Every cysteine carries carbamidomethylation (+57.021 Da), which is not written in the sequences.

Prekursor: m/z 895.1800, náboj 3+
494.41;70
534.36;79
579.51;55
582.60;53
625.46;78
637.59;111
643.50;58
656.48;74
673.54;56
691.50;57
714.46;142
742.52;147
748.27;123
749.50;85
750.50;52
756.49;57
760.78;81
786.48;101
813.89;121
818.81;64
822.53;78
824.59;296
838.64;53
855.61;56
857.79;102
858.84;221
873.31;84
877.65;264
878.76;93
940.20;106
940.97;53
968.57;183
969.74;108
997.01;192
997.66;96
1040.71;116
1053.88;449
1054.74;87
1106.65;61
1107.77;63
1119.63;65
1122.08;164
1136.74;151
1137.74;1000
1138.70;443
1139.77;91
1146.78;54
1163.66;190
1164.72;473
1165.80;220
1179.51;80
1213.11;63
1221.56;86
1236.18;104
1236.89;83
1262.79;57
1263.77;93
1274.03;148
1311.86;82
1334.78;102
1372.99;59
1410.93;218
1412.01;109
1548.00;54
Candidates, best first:
1. LVNDK[Label:13C(6)15N(2)]LNYPVFVK[Label:13C(6)15N(2)]PANLGSSVGISK[Label:13C(6)15N(2)]: 99%
PTMs: a heavy SILAC label on K5, a heavy SILAC label on K13 and a heavy SILAC label on K25; Molecular formula: C104[13C]18H199N25[15N]6O35; Precursor error: +0.4 ppm; Matched intensity: 65%; Organism: Staphylococcus aureus; Observed mass: 2682.518 Da
Fragment annotation: 742.52 = y8, 855.61 = y9, 1040.71 = y11, 1137.74 = y12, 637.59 = y13++, 1372.99 = y14, 760.78 = y15++, 858.84 = y17++, 940.20 = y18++, 997.01 = y19++, 1053.88 = y20++, 1122.08 = y21++, 748.27 = y21+++, 1179.51 = y22++, 1236.18 = y23++, 824.59 = y23+++, 691.50 = b6, 968.57 = b8, 1164.72 = b10, 1311.86 = b11, 656.48 = b11++, 1410.93 = b12, 822.53 = b14++, 494.41 = y5-NH3, 838.64 = y9-NH3, 673.54 = b6-H2O, 1146.78 = b10-H2O, 1136.74 = b21++ or a10, 1138.70 = y12 M+1, 1165.80 = b10 M+1, 1412.01 = b12 M+1

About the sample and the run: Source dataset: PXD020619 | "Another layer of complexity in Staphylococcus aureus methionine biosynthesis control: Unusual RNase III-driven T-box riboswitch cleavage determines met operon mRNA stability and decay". Species sampled: Staphylococcus aureus subsp. aureus str. Newman. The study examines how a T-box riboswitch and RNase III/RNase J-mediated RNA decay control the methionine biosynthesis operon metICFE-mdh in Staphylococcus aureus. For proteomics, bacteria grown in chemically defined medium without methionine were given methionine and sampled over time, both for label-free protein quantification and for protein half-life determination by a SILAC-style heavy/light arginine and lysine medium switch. Peptides were generated by digestion with trypsin. Fragmentation used: CID. Fragment masses are of low resolution, good to about 0.5 m/z.